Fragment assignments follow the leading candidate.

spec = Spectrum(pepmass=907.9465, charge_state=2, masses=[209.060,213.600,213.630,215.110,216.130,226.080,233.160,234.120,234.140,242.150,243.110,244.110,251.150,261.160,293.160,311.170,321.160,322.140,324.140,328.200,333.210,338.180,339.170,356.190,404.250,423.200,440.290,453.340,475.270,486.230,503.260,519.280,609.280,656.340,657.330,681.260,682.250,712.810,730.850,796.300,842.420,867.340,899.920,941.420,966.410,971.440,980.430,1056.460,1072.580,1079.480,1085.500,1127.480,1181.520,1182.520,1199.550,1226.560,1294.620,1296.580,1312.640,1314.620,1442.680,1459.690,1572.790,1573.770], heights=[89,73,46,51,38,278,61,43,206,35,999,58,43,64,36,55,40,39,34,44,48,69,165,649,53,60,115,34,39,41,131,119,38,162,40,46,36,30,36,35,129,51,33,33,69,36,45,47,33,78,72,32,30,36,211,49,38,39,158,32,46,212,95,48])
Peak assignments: [(243.110, "b2"), (356.190, "b3"), (226.080, "b2-17"), (1459.690, "y12"), (1199.550, "y10"), (339.170, "b3-17"), (656.340, "y6"), (1312.640, "y11"), (503.260, "b4"), (842.420, "y7"), (519.280, "y5"), (1572.790, "y13"), (1085.500, "y9"), (338.180, "b3-18"), (261.160, "internal-LF"), (423.200, "internal-HDAV"), (404.250, "y4"), (215.110, "a2"), (333.210, "y3"), (1442.680, "y12-17"), (328.200, "a3"), (486.230, "y8^2"), (1294.620, "y11-18"), (216.130, "y2-18"), (1182.520, "y10-17"), (971.440, "y8"), (242.150, "internal-QL"), (1181.520, "y10-18")]
Top candidate: NQLFINNEWHDAVSK
Estimated confidence: 50%
Competing matches: NQIFINNEWHDAVSK 50%

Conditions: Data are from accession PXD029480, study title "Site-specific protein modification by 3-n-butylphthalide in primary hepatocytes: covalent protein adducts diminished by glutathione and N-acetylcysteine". Sample organism: Rattus norvegicus. The digesting enzyme was trypsin. MS used: Q Exactive HF-X.